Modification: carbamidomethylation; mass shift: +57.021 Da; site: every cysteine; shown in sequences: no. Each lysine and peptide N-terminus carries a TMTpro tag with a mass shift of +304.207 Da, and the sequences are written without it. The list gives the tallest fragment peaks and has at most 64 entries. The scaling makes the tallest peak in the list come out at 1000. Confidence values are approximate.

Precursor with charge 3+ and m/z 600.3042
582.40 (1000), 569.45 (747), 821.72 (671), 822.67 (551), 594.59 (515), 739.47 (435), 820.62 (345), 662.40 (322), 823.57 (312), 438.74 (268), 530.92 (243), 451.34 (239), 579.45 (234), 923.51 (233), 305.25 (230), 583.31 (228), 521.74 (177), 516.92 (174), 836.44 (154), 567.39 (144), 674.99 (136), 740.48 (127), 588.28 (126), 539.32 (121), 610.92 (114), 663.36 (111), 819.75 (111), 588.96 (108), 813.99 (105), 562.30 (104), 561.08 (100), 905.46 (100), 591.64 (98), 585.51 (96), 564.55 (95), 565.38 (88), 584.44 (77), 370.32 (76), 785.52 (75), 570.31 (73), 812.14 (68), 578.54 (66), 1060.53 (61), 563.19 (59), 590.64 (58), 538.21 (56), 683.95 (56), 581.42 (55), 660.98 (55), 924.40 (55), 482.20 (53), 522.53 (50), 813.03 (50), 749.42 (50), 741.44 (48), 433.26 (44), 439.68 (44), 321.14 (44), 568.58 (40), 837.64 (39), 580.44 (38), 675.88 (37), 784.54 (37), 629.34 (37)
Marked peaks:
y1 +K	451.34
y2 +Q	579.45
y3 +C	739.47
y3(2+)	370.32
y4(2+) +H	438.74
y7(2+) +SSS	569.45
y9(2+) +ND	683.95
b1 +Q	433.26
b3 +ND	662.40
b4 +S	749.42
b5 +S	836.44
b6 +S	923.51
b7 +H	1060.53
b7(2+)	530.92
b8(2+) +C	610.92
y6-H2O(2+)	516.92
b6-H2O	905.46
b9(2+) or y9-H2O(2+)	674.99
p-H2O(3+)	594.59
y2 M+1	580.44
b3 M+1	663.36
y3 M+1	740.48
b6 M+1	924.40
Top candidate: QNDSSSHCQK
Match confidence: 0.99
Mods: only the fixed ones | Calculated mass: 1797.8925 Da | Protein: DNA-directed RNA polymerase II subunit GRINL1A (POLR2M, P0CAP2) | Measured neutral mass: 1797.891 Da | Order not fixed by the main ion series: N2-D3

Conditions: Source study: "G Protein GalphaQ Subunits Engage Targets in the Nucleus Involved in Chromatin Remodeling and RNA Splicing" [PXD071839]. Sampled organism(s): Homo sapiens. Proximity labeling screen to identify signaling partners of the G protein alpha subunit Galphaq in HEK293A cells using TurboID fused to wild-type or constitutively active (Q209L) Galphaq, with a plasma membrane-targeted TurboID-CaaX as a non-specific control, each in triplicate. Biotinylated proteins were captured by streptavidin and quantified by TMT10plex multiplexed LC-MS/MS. Recorded for this sample: strain: HEK293A; material: cells; extract: streptavidin pulldown of biotinylated proteins; multiplexed conditions: Galphaq(Q209L)-TurboID, Galphaq(wild type)-TurboID, TurboID-CaaX control. Digestion of the proteins employed trypsin. The mass spectrometer used was Orbitrap Fusion, with CID as the fragmentation method. MS2 resolution: low (0.5 m/z tolerance).